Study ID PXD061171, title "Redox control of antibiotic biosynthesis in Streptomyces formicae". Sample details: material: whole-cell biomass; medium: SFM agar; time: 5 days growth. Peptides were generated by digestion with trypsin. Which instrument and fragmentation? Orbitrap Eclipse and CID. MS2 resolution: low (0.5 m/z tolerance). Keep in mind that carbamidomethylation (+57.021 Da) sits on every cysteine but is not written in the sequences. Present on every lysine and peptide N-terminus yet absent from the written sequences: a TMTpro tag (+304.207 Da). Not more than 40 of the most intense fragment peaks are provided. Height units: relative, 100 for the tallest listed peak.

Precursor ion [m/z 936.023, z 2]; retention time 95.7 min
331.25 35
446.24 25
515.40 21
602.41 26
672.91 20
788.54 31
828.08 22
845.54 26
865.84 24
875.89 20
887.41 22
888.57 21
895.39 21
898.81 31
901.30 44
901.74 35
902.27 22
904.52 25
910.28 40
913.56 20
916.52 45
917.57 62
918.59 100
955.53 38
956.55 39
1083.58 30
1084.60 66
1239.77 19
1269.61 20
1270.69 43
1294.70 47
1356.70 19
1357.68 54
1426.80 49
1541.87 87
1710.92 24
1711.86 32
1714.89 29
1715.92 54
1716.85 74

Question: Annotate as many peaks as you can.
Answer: 331.25 is y3+, 446.24 is y4+, 955.53 is y9+, 1083.58 is y11+, 1269.61 is y12+, 1356.70 is y13+, 515.40 is b2+, 602.41 is b3+, 788.54 is b4+, 845.54 is b5+, 916.52 is b6+, 1239.77 is b9+

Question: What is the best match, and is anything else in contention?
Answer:
1. PLSWGAPLLADDGVR	99%

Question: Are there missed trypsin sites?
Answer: Count: 0.

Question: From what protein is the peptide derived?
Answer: Secreted protein (KY5_7565, A0A291QM91), residues 292 to 306.

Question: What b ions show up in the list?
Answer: b2, b3, b4, b5, b6 and b9.